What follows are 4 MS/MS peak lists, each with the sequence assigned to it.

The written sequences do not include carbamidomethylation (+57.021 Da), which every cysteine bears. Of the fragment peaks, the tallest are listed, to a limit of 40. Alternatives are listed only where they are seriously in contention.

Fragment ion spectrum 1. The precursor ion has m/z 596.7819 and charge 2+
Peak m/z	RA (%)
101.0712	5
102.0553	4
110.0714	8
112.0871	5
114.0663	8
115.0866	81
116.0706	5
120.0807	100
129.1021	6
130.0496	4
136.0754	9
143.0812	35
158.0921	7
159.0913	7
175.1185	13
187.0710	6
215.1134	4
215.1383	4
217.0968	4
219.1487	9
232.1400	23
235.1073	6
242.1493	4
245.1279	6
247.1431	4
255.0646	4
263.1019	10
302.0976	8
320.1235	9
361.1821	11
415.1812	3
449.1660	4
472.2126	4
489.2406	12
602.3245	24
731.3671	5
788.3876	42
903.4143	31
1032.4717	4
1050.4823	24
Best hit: [Carbamyl]-VFDGELQEGR
Certainty: fairly confident
Chemical formula: C50H77N15O19
Matched intensity: 86%
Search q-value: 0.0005
Peak assignments:
mz,ion
101.0712,immonium Q
102.0553,immonium E
112.0871,immonium R-NH3
115.0866,a1+
120.0807,immonium F
143.0812,b1+
158.0921,y1-NH3+
175.1185,y1+
187.0710,int GE
215.1134,y2-NH3+
232.1400,y2+
235.1073,int FD-CO
242.1493,int LQ
263.1019,int FD
302.0976,int DGE
320.1235,int FDG
361.1821,y3+
415.1812,int DGEL
449.1660,int FDGE
472.2126,y4-NH3+
489.2406,y4+
602.3245,y5+
731.3671,y6+
788.3876,y7+
903.4143,y8+
1032.4717,y9-H2O+
1050.4823,y9+

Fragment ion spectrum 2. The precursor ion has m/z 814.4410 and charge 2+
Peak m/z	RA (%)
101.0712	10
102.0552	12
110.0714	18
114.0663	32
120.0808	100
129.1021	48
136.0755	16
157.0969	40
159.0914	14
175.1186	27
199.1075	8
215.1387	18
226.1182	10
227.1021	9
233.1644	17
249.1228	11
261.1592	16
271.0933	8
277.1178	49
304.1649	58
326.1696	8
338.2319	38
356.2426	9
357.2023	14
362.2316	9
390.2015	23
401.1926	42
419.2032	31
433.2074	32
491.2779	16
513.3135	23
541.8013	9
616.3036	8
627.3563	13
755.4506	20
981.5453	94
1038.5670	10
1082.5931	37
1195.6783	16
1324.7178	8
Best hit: [Carbamyl]-LFEITPEKNPQLR
Certainty: fairly confident
Chemical formula: C73H118N20O22
Matched intensity: 70%
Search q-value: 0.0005
Peak assignments:
mz,ion
101.0712,immonium Q
102.0552,immonium E
120.0808,immonium F
129.1021,a1+
157.0969,b1+
175.1186,y1+
199.1075,int TP
215.1387,int IT
226.1182,int PQ
227.1021,int PE
249.1228,int FE-CO
277.1178,int FE
304.1649,b2+
390.2015,int FEI
433.2074,b3+
491.2779,y8++
513.3135,y4+
541.8013,y9++
627.3563,y5+
755.4506,y6+
981.5453,y8+
1082.5931,y9+
1195.6783,y10+
1324.7178,y11+

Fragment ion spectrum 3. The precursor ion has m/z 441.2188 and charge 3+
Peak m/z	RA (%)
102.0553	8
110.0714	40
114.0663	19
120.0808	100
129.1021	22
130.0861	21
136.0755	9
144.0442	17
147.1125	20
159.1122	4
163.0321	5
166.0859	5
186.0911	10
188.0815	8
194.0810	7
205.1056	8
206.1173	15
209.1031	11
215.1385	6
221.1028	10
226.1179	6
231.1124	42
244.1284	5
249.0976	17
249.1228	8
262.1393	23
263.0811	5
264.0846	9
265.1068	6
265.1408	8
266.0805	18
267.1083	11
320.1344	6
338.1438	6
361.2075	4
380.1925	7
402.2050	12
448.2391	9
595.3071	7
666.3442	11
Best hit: EFLEHAFSVDK
Certainty: confident
Chemical formula: C61H88N14O19
Matched intensity: 62%
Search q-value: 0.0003
Peak assignments:
mz,ion
102.0553,a1+
110.0714,immonium H
120.0808,immonium F
129.1021,y1-H2O+
130.0861,y1-NH3+
147.1125,y1+
209.1031,int HA
244.1284,y2-H2O+
249.0976,int EH-H2O
249.1228,a2+
262.1393,y2+
267.1083,int EH
320.1344,int EHA-H2O
338.1438,int EHA
361.2075,y3+
380.1925,int LEH
402.2050,y7++
448.2391,y4+
595.3071,y5+
666.3442,y6+

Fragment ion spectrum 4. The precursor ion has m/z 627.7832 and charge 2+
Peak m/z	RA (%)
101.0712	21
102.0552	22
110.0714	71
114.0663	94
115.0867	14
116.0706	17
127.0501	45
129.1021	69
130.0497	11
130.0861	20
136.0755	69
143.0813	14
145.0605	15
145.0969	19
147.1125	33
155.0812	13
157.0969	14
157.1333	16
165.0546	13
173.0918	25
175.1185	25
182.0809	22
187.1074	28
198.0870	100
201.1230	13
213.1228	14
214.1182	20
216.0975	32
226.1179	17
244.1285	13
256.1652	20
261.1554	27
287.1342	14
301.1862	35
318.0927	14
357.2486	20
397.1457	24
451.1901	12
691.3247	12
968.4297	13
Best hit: [Carbamyl]-TAAGGYSDDINK
Certainty: fairly confident
Chemical formula: C51H79N15O22
Matched intensity: 40%
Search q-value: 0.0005
Peak assignments:
mz,ion
129.1021,y1-H2O+
130.0861,y1-NH3+
136.0755,immonium Y
145.0605,b1+
147.1125,y1+
198.0870,b2-H2O+
216.0975,b2+
244.1285,y2-NH3+
261.1554,y2+
287.1342,b3+
318.0927,int SDD
691.3247,y6+
968.4297,y9+

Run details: The protease here was trypsin.